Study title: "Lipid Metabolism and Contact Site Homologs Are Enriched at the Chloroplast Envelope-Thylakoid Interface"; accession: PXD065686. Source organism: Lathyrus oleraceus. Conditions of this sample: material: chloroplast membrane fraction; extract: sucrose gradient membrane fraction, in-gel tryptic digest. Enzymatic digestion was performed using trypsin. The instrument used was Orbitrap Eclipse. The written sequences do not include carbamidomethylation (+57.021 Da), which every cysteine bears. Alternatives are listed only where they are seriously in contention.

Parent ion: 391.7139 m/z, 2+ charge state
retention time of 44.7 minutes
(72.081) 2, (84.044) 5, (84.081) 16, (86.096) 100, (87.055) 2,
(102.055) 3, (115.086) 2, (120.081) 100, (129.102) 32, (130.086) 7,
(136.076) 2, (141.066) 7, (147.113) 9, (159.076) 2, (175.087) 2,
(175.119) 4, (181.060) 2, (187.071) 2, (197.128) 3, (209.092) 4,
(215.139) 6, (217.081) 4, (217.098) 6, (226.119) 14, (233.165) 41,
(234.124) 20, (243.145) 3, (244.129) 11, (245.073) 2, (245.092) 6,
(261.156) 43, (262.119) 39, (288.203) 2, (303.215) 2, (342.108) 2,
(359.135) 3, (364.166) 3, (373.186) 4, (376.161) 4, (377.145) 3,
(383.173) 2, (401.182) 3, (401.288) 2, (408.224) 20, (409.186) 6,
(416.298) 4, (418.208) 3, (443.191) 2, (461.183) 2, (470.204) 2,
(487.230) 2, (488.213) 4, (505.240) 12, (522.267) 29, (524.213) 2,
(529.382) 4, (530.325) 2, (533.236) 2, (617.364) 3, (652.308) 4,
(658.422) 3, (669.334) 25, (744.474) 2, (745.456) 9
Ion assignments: 147.113: y_1, 261.156: y_2, 408.224: y_3, 522.267: b_5, 129.102: y_1-18, 130.086: y_1-17, 243.145: y_2-18, 244.129: y_2-17, 72.081: immonium V, 84.081: immonium K-17, 87.055: immonium N, 120.081: immonium F
Proposed peptide: AVFGFNK (0.80)